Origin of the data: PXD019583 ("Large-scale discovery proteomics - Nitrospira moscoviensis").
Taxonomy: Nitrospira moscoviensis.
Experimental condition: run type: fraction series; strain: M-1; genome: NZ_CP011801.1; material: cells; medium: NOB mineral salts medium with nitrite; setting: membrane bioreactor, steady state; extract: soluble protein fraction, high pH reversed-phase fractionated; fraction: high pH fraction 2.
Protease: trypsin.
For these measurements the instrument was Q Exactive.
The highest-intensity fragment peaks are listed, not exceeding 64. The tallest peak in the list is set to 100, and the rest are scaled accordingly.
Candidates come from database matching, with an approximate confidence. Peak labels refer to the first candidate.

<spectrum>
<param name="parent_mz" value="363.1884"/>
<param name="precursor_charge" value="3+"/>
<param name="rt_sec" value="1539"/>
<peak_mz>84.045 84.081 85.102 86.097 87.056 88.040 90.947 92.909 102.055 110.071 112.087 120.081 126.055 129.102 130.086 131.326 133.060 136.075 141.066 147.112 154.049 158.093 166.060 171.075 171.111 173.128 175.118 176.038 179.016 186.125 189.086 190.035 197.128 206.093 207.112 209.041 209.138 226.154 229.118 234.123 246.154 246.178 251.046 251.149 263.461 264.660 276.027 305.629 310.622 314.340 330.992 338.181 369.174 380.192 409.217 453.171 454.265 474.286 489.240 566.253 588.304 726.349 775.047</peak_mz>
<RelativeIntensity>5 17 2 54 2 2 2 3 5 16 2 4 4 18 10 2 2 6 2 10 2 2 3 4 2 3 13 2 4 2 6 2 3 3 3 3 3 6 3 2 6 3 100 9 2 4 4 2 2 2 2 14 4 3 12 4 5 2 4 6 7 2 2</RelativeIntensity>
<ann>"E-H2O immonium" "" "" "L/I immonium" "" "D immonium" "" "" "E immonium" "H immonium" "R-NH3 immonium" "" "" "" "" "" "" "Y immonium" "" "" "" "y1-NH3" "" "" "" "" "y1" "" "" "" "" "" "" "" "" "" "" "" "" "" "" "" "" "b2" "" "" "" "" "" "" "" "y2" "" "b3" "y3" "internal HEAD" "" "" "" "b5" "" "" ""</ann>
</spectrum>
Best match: LHEADLAYR, probability 99%
Chemical formula: C48H74N14O15; Calculated mass: 1086.5458 Da; Intensity explained: 35%; Residues whose order the peaks leave open: L1-H2, A4-D5